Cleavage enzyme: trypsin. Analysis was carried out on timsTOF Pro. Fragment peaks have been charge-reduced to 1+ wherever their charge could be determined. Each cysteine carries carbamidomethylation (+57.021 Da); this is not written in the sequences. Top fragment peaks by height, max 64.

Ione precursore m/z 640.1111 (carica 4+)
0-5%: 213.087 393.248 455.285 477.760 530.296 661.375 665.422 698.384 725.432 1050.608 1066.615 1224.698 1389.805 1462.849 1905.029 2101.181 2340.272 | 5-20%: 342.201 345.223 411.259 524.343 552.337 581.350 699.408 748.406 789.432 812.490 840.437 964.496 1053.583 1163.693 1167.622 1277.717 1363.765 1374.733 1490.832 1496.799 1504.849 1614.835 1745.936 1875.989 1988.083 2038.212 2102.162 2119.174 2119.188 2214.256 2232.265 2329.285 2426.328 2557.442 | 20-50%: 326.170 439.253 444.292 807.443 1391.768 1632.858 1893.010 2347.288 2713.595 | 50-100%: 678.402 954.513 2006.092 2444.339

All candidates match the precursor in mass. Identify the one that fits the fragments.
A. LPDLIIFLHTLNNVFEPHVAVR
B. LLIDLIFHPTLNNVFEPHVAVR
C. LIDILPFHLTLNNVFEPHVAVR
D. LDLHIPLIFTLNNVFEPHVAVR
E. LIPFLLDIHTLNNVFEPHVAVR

A fits best. Ion types: b and y; matched: 24 for A, 14 for B, 19 for C, 15 for D and 16 for E.

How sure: very strong, 99%
Fragment annotation: int PD (213.087) | b3 (326.170) | int DLI (342.201) | y3 (345.223) | a4 (411.259) | b4 (439.253) | y4 (444.292) | int DLII (455.285) | y8++ (477.760) | a5 (524.343) | b5 (552.337) | y5 (581.350) | y6-NH3 (661.375) | b6 (665.422) | y6 (678.402) | int PDLIIF (699.408) | y13++ (748.406) | y7-H2O (789.432) | y7 (807.443) | b7 (812.490) | y8 (954.513) | y9 (1053.583) | y10 (1167.622) | b13 (1504.849) | y14-H2O (1614.835) | y14 (1632.858) | y15 (1745.936) | y16-NH3 (1875.989) | y16 (1893.010) | y17-H2O (1988.083) | y17 (2006.092) | y18-H2O (2101.181) | y18-NH3 (2102.162) | y18 (2119.174) | y19-H2O (2214.256) | y19 (2232.265) | y20-H2O (2329.285) | y20 (2347.288) | y21-H2O (2426.328) | y21 (2444.339)